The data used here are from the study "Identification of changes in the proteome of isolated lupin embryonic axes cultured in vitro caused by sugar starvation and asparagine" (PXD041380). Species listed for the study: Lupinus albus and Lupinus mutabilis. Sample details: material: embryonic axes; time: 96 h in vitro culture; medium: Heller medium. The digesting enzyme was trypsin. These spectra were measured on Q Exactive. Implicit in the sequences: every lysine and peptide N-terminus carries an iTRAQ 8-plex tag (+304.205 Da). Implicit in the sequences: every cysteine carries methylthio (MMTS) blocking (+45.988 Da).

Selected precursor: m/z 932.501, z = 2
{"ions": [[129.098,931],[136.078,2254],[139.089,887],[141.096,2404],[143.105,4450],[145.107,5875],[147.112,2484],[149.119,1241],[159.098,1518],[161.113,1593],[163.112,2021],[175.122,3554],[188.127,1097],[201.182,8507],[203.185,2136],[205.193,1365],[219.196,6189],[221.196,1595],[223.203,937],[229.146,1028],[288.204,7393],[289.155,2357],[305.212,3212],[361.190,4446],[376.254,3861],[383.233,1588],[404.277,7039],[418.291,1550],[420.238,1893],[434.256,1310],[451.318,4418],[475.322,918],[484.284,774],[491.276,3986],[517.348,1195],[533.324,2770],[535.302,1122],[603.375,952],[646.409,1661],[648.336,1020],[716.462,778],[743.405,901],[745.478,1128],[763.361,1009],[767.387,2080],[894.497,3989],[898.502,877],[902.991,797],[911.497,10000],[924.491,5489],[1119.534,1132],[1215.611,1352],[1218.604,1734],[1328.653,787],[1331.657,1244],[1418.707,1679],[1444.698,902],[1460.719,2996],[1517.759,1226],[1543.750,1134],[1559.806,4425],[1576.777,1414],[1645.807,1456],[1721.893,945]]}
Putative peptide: VQ(+0.98)IVQLDDSTGDIR
Confidence in the match: 0.99
Next best: none found
Modified residues: deamidation on Q2 | Backbone bonds with an ion: 8 of 13 | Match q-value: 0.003 | Order not fixed by the main ion series: Q5-D7, S9-D12
Marked peaks: y2 288.204; b1 404.277; y1 175.122; tag ion 305.212; y13 1460.719; b2 533.324; y11 1218.604; b3 646.409; b12 1576.777; y12 1331.657; y10 1119.534; b4 745.478; y6 648.336; y7 763.361